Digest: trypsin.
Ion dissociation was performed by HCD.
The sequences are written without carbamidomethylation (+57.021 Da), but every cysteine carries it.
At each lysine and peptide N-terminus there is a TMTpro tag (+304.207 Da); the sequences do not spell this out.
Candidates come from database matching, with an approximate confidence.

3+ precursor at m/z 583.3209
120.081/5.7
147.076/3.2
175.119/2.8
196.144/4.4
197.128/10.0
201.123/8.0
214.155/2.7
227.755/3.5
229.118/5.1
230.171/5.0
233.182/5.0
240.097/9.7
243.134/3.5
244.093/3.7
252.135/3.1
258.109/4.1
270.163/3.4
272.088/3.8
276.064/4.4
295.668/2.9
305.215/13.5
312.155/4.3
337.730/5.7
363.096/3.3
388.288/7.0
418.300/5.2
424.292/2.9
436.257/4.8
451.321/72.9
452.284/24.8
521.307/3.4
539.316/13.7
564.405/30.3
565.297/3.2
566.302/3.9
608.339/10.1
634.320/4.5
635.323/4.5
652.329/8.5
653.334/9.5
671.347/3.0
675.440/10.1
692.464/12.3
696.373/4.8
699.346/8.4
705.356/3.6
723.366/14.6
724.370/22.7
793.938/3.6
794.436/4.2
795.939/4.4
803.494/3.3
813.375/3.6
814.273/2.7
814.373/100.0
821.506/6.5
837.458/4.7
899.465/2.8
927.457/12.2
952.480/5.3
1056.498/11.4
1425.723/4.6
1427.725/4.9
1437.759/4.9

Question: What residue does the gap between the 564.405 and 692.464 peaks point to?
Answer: The spacing of 128.059 matches glutamine (Q), whose residue mass is 128.059.

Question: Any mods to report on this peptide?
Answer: No, nothing to report.

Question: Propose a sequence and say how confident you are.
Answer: FSCDIEQLK, 0.99

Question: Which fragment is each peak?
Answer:
120.081	imm F
201.123	internal DI-CO
229.118	internal DI
240.097	internal EQ-H2O
243.134	internal IE
258.109	internal EQ
276.064	internal CD
305.215	cleaved tag
363.096	internal SCD
424.292	a1
451.321	y1
452.284	b1
521.307	b2-H2O
539.316	b2
564.405	y2
671.347	a3
675.440	y3-NH3
692.464	y3
699.346	b3
803.494	y4-H2O
814.373	b4
821.506	y4
899.465	a5
927.457	b5
1056.498	b6